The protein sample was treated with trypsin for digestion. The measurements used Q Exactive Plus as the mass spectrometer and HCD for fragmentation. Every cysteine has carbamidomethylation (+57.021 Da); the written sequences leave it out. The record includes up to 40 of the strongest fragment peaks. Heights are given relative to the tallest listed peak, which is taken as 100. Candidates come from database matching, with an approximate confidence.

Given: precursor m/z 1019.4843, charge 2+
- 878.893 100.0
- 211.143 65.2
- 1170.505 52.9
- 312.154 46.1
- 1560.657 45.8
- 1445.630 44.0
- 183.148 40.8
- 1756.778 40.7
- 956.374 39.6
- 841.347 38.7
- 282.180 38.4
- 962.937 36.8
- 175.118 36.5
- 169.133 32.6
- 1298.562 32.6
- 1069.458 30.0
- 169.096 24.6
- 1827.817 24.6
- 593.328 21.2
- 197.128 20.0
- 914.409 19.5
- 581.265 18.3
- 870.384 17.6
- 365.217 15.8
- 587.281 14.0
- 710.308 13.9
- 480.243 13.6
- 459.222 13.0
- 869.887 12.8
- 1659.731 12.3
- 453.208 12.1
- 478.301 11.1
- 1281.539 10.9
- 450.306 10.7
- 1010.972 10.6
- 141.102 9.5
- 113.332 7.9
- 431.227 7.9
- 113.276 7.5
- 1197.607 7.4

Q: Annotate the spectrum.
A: 141.102 [internal PA-CO], 169.096 [internal PA], 169.133 [internal PV-CO], 175.118 [y1+], 183.148 [a2+], 197.128 [internal PV], 211.143 [b2+], 282.180 [b3+], 312.154 [internal PVD], 365.217 [internal PAPV], 450.306 [a5+], 453.208 [y3+], 459.222 [internal PVDF], 478.301 [b5+], 480.243 [internal PAPVD], 581.265 [y4+], 587.281 [internal PVDFQ], 593.328 [b6+], 710.308 [y5+], 841.347 [y6+], 869.887 [y14-H2O++], 870.384 [y14-NH3++], 878.893 [y14++], 914.409 [y15++], 956.374 [y7+], 962.937 [y16++], 1010.972 [prec-NH3++], 1069.458 [y8+], 1170.505 [y9+], 1197.607 [b11+], 1281.539 [y10-NH3+], 1298.562 [y10+], 1445.630 [y11+], 1560.657 [y12+], 1659.731 [y13+], 1756.778 [y14+], 1827.817 [y15+]

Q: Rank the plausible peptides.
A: LPAPVDFQTLDMEQYDR
Certainty: confident, 99%